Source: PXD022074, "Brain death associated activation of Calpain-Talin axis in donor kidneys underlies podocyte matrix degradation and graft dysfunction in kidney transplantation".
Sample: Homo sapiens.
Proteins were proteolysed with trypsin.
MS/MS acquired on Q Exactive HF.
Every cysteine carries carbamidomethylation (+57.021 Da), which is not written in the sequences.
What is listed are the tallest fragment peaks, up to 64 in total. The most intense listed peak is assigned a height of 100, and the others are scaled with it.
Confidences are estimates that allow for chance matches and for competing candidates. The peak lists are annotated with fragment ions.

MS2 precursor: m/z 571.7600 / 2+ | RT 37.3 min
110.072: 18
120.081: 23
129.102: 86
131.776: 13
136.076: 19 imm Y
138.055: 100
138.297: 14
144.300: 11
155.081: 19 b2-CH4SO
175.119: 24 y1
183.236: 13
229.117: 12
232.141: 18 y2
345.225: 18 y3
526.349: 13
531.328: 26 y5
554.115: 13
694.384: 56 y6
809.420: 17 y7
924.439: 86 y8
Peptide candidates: {"AM(ox)DDYSVIGR": 0.99}
Modifications: oxidation on M2
Molecular formula: C47H75N13O18S
Calculated monoisotopic mass: 1141.5074 Da
Precursor error: -1.7 ppm
Share of listed intensity explained: 47%
Bond coverage: 7 of 9
Protein's organism: Homo sapiens
Order not fixed by the main ion series: A1-M2, S6-V7